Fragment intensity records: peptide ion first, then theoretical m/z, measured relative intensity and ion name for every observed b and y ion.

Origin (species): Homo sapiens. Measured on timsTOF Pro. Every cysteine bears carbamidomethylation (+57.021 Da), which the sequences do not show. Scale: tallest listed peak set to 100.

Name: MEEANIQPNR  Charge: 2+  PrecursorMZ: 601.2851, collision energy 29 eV
mass = 261.090, height = 80, ann = b2; mass = 289.162, height = 26, ann = y2; mass = 386.215, height = 100, ann = y3; mass = 390.133, height = 32, ann = b3; mass = 461.170, height = 10, ann = b4; mass = 514.273, height = 39, ann = y4; mass = 575.213, height = 9, ann = b5; mass = 627.357, height = 30, ann = y5; mass = 688.297, height = 24, ann = b6; mass = 741.400, height = 14, ann = y6
mass = 812.437, height = 69, ann = y7; mass = 816.356, height = 15, ann = b7; mass = 941.480, height = 35, ann = y8; mass = 1070.522, height = 22, ann = y9

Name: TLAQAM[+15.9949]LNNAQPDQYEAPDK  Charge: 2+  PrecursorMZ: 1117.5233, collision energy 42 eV
mass = 359.193, height = 100, ann = y3; mass = 414.235, height = 60, ann = b4; mass = 430.230, height = 70, ann = y4; mass = 559.272, height = 33, ann = y5; mass = 632.307, height = 60, ann = b6; mass = 722.336, height = 69, ann = y6; mass = 745.391, height = 48, ann = b7; mass = 850.394, height = 28, ann = y7; mass = 859.434, height = 34, ann = b8; mass = 973.477, height = 62, ann = b9
mass = 1044.514, height = 7, ann = b10; mass = 1062.474, height = 92, ann = y9; mass = 1172.573, height = 48, ann = b11; mass = 1190.532, height = 68, ann = y10

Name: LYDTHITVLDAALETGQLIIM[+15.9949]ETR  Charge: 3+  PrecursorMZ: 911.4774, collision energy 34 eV
mass = 277.155, height = 33, ann = b2; mass = 493.229, height = 65, ann = b4; mass = 510.281, height = 61, ann = y8++; mass = 552.245, height = 66, ann = y4; mass = 586.303, height = 86, ann = b10++; mass = 657.340, height = 76, ann = b12++; mass = 665.329, height = 43, ann = y5; mass = 713.882, height = 52, ann = b13++; mass = 778.404, height = 86, ann = b14++; mass = 778.413, height = 8, ann = y6
mass = 828.928, height = 76, ann = b15++; mass = 838.930, height = 100, ann = y15++; mass = 891.497, height = 43, ann = y7; mass = 943.488, height = 29, ann = b8; mass = 978.010, height = 54, ann = b18++; mass = 1019.555, height = 45, ann = y8; mass = 1034.552, height = 80, ann = b19++; mass = 1076.577, height = 63, ann = y9; mass = 1177.625, height = 48, ann = y10; mass = 1426.758, height = 36, ann = b13

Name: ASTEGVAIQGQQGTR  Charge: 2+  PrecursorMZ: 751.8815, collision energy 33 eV
mass = 276.167, height = 45, ann = y2; mass = 333.188, height = 40, ann = y3; mass = 389.167, height = 25, ann = b4; mass = 446.188, height = 71, ann = b5; mass = 461.247, height = 38, ann = y4; mass = 545.257, height = 39, ann = b6; mass = 589.305, height = 33, ann = y5; mass = 616.294, height = 39, ann = b7; mass = 646.327, height = 65, ann = y6; mass = 729.378, height = 21, ann = b8
mass = 774.385, height = 50, ann = y7; mass = 857.436, height = 29, ann = b9; mass = 887.469, height = 100, ann = y8; mass = 914.458, height = 28, ann = b10; mass = 958.506, height = 70, ann = y9; mass = 1042.516, height = 30, ann = b11; mass = 1057.575, height = 20, ann = y10; mass = 1114.596, height = 16, ann = y11

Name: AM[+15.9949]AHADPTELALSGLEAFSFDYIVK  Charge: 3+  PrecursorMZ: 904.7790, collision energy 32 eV
mass = 246.181, height = 40, ann = y2; mass = 522.329, height = 29, ann = y4; mass = 527.237, height = 18, ann = b10++; mass = 562.756, height = 62, ann = b11++; mass = 619.298, height = 42, ann = b12++; mass = 637.356, height = 100, ann = y5; mass = 662.814, height = 50, ann = b13++; mass = 691.324, height = 55, ann = b14++; mass = 812.388, height = 62, ann = b16++; mass = 847.906, height = 88, ann = b17++
mass = 871.456, height = 36, ann = y7; mass = 921.441, height = 59, ann = b18++; mass = 940.383, height = 39, ann = b9; mass = 1089.562, height = 36, ann = y9; mass = 1218.604, height = 36, ann = y10; mass = 1234.078, height = 35, ann = b23++; mass = 1237.588, height = 45, ann = b12

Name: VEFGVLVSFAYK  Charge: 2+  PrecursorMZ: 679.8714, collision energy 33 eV
mass = 433.208, height = 58, ann = b4; mass = 528.282, height = 53, ann = y4; mass = 532.277, height = 68, ann = b5; mass = 615.314, height = 9, ann = y5; mass = 645.361, height = 8, ann = b6; mass = 714.382, height = 100, ann = y6; mass = 827.466, height = 47, ann = y7; mass = 926.535, height = 55, ann = y8; mass = 983.556, height = 44, ann = y9; mass = 1049.567, height = 55, ann = b10
mass = 1130.625, height = 66, ann = y10

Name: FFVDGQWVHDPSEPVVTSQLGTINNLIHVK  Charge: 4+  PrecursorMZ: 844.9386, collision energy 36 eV
mass = 295.144, height = 77, ann = b2; mass = 383.240, height = 50, ann = y3; mass = 394.213, height = 79, ann = b3; mass = 496.324, height = 100, ann = y4; mass = 509.239, height = 88, ann = b4; mass = 554.827, height = 95, ann = y10++; mass = 609.408, height = 45, ann = y5; mass = 611.369, height = 61, ann = y11++; mass = 616.280, height = 72, ann = b10++; mass = 708.323, height = 16, ann = b12++
mass = 718.915, height = 41, ann = y13++; mass = 723.451, height = 48, ann = y6; mass = 769.438, height = 83, ann = y14++; mass = 772.844, height = 57, ann = b13++; mass = 818.973, height = 53, ann = y15++; mass = 837.494, height = 35, ann = y7; mass = 880.399, height = 38, ann = b7; mass = 920.439, height = 92, ann = b16++; mass = 950.578, height = 17, ann = y8; mass = 970.963, height = 75, ann = b17++
mass = 1051.626, height = 59, ann = y9; mass = 1108.647, height = 35, ann = y10; mass = 1131.110, height = 81, ann = y21++; mass = 1199.640, height = 48, ann = y22++; mass = 1214.084, height = 66, ann = b22++; mass = 1436.822, height = 26, ann = y13

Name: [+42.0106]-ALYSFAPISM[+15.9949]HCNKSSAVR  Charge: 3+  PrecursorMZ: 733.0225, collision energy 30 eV
mass = 603.279, height = 35, ann = y10++; mass = 638.805, height = 6, ann = b11++; mass = 792.393, height = 54, ann = b7; mass = 860.917, height = 88, ann = y15++; mass = 883.405, height = 100, ann = b15++; mass = 904.433, height = 87, ann = y16++; mass = 985.964, height = 64, ann = y17++; mass = 1502.720, height = 48, ann = y13

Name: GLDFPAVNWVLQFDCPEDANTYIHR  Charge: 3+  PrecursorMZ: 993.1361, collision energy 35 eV
mass = 286.140, height = 74, ann = b3; mass = 433.208, height = 97, ann = b4; mass = 601.298, height = 34, ann = b6; mass = 689.373, height = 71, ann = y5; mass = 700.366, height = 46, ann = b7; mass = 989.460, height = 100, ann = y16++; mass = 989.480, height = 36, ann = y8; mass = 1139.521, height = 23, ann = y18++; mass = 1273.100, height = 50, ann = y21++

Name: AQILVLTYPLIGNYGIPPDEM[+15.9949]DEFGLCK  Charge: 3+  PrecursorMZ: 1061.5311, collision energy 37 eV
mass = 426.271, height = 89, ann = b4; mass = 638.424, height = 77, ann = b6; mass = 727.302, height = 100, ann = y12++; mass = 753.360, height = 98, ann = y6

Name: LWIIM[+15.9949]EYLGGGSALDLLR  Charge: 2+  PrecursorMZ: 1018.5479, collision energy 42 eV
mass = 300.171, height = 49, ann = b2; mass = 413.255, height = 100, ann = b3; mass = 516.314, height = 48, ann = y4; mass = 629.398, height = 36, ann = y5; mass = 787.467, height = 43, ann = y7; mass = 802.417, height = 40, ann = b6; mass = 901.510, height = 34, ann = y9; mass = 958.532, height = 34, ann = y10; mass = 965.480, height = 27, ann = b7; mass = 1234.679, height = 35, ann = y12